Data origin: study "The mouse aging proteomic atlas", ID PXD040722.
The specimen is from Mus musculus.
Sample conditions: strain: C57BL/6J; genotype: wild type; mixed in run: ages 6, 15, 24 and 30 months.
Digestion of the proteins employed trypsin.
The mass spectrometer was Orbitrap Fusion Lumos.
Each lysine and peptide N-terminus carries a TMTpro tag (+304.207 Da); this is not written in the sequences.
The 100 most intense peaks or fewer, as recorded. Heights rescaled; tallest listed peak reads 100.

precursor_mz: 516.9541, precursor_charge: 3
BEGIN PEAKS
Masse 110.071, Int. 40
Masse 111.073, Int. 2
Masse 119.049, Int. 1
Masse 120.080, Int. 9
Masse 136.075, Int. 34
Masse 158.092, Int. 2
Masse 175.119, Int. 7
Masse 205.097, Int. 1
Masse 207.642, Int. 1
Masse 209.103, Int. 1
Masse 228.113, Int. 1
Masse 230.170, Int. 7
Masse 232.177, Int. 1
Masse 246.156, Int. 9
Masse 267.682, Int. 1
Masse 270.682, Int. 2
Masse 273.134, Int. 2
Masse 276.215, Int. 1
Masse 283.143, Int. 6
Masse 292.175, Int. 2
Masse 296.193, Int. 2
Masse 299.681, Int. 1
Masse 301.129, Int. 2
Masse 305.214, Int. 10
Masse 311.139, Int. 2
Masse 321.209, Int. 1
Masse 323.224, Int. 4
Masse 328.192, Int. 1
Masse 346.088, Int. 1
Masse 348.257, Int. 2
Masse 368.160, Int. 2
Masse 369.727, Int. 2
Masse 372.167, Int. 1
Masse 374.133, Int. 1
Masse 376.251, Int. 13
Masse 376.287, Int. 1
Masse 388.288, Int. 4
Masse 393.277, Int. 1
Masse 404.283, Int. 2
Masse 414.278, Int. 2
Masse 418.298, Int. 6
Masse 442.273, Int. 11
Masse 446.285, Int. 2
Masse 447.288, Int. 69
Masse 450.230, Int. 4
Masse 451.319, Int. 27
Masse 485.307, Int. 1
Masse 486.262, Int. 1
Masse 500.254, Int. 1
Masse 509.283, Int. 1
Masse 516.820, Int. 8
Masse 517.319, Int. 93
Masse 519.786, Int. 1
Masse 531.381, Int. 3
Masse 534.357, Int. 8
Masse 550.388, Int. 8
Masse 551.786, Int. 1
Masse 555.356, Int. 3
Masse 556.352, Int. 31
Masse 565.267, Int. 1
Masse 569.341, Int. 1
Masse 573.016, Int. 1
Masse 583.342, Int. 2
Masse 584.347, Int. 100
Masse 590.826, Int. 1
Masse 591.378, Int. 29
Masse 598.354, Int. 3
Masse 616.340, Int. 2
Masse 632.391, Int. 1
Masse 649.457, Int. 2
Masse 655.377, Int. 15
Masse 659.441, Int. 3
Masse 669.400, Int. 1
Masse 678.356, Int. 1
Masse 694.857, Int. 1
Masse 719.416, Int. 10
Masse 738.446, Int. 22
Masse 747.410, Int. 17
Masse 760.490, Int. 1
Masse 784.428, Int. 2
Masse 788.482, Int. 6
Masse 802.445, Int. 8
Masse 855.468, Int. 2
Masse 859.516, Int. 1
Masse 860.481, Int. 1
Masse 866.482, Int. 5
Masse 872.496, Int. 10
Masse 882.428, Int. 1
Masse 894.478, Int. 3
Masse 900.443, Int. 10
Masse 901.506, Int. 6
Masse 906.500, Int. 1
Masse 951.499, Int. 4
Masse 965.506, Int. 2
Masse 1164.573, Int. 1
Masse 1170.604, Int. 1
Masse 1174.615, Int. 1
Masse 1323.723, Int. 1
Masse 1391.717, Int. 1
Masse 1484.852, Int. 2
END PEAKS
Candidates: {"AAHYFGM(+15.99)K": "high, 99%"}
Mods: oxidation on M7 | Calculated mass: 1547.8416 Da | Precursor error: -0.7 ppm | Intensity explained: 66% | Cleavages seen: 7 of 7 | Species: Mus musculus | Residues whose order the peaks leave open: none
Matched peaks:
  451.32 y1 +K
  598.35 y2 +M(+15.99)
  299.68 y2++
  655.38 y3 +G
  328.19 y3++
  802.45 y4 +F
  965.51 y5 +Y
  551.79 y6++ +H
  376.25 b1 +A
  447.29 b2 +A
  584.35 b3 +H
  747.41 b4 +Y
  894.48 b5 +F
  951.50 b6 +G
  534.36 y2-CH4SO
  267.68 y2-CH4SO++
  591.38 y3-CH4SO
  296.19 y3-CH4SO++
  738.45 y4-CH4SO
  784.43 y4-H2O
  901.51 y5-CH4SO
  519.79 y6-CH4SO++
  348.26 a1
  556.35 a3
  719.42 a4
  866.48 a5
  205.10 internal FG
  209.10 internal AH
  273.13 internal HY-CO
  283.14 internal YF-CO
  301.13 internal HY
  311.14 internal YF
  368.16 internal YFG
  372.17 internal AHY
  110.07 H immonium
  120.08 F immonium
  136.08 Y immonium
  305.21 cleaved tag
  111.07 H immonium isotope